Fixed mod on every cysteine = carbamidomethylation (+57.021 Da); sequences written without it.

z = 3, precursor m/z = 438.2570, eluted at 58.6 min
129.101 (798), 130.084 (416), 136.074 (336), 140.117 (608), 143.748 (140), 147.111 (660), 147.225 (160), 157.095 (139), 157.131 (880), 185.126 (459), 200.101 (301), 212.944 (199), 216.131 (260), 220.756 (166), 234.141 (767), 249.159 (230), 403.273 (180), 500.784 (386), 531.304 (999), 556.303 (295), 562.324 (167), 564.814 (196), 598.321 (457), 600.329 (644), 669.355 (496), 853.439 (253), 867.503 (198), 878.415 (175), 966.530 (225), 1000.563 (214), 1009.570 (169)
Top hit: LAQVVRDPSLSK, 99%
Elemental formula: C57H101N17O18
Precursor error: -1.4 ppm
Matched intensity: 65%
Bond coverage: 7 of 11
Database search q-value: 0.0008
Measured neutral mass: 1311.749 Da
Stretches of unproven order: V4-D7, P8-S9
Fragment assignments: 129.101 (y1-H2O), 130.084 (y1-NH3), 147.111 (y1), 157.131 (a2), 185.126 (b2), 200.101 (int AQ), 216.131 (y2-H2O), 234.141 (y2), 500.784 (y9++), 531.304 (y5), 556.303 (y10-NH3++), 564.814 (y10++), 600.329 (y11++), 966.530 (b9), 1000.563 (y9)

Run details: Recorded for this sample: organism: Nicotiana benthamiana. Cleaved with trypsin. Fragmentation by HCD; spectra measured on Orbitrap Exploris 480.